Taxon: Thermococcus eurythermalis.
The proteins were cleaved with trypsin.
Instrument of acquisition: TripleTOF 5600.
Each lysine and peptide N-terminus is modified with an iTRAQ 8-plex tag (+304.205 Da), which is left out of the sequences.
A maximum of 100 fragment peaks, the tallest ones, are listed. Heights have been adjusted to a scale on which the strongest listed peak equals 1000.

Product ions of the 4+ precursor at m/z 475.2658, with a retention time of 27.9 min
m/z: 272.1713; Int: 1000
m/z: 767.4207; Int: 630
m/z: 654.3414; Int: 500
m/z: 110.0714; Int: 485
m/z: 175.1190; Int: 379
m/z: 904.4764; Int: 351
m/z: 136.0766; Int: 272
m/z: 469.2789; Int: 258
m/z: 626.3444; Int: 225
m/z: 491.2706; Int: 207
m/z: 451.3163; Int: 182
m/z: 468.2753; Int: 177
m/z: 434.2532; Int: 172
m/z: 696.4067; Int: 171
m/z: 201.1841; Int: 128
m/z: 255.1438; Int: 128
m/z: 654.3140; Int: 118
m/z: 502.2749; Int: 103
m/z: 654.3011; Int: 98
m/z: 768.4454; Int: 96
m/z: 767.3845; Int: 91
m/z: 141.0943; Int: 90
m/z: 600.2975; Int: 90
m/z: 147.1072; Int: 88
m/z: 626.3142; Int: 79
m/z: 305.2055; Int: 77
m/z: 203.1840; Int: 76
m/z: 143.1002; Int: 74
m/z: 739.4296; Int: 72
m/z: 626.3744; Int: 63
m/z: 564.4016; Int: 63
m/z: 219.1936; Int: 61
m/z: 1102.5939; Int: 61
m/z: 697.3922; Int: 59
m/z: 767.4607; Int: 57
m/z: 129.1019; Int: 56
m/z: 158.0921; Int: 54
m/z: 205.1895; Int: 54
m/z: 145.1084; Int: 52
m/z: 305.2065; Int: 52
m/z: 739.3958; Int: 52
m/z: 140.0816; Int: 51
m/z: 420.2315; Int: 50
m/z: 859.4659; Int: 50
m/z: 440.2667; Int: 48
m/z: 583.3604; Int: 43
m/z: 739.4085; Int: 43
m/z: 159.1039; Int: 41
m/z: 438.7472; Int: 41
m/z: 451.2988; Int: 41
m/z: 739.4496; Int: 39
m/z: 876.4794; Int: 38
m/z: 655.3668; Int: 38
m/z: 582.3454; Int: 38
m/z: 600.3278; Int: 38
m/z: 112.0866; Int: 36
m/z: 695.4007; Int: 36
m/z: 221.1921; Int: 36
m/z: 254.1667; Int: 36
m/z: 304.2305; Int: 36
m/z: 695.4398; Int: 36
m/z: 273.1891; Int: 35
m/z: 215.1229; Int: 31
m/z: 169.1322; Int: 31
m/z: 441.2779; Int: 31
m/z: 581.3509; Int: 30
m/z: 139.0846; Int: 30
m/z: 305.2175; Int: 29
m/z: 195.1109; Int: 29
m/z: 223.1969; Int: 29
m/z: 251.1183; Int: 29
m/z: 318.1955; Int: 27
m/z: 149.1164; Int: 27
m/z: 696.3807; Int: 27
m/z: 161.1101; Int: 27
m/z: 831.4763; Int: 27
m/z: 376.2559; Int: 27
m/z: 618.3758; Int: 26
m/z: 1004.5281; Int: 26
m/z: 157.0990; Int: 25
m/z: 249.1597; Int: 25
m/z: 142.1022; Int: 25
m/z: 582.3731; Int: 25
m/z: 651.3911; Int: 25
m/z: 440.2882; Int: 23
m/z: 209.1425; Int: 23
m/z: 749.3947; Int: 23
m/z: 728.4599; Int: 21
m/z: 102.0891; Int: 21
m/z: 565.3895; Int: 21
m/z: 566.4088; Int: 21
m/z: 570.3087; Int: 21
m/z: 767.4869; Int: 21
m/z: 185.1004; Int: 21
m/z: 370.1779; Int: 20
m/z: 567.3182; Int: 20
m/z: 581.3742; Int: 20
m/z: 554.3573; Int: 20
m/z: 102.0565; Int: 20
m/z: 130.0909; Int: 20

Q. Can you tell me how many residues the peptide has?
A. Residues: 15.

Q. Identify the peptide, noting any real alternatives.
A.
  EGYLHVVPVGGVDPR (prob. 99%)

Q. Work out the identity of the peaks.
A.
- 102.06: E immonium
- 110.07: H immonium
- 112.09: R-17 immonium
- 129.10: int VG-28
- 136.08: Y immonium
- 157.10: int VG
- 158.09: y1-17
- 175.12: y1
- 185.10: y3-18(2+)
- 255.14: y2-17
- 272.17: y2
- 305.21: tag ion
- 370.18: y3-17
- 434.25: b1
- 491.27: b2
- 502.27: b6(2+)
- 600.30: y6
- 600.33: b8(2+)
- 626.34: a3
- 654.34: b3
- 695.40: y13-18(2+)
- 739.43: a4
- 749.39: b4-18
- 767.42: b4
- 876.48: a5
- 904.48: b5
- 1102.59: b7

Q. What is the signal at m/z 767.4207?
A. m/z 767.4207 represents b4, namely the first 4 residues (EGYL), charge 1+.

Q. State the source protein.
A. Peptidase M42 (TEU_07415, A0A097QUL9), residues 77 to 91.

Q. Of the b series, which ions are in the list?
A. b1, b2, b3, b4, b5, b6, b7 and b8.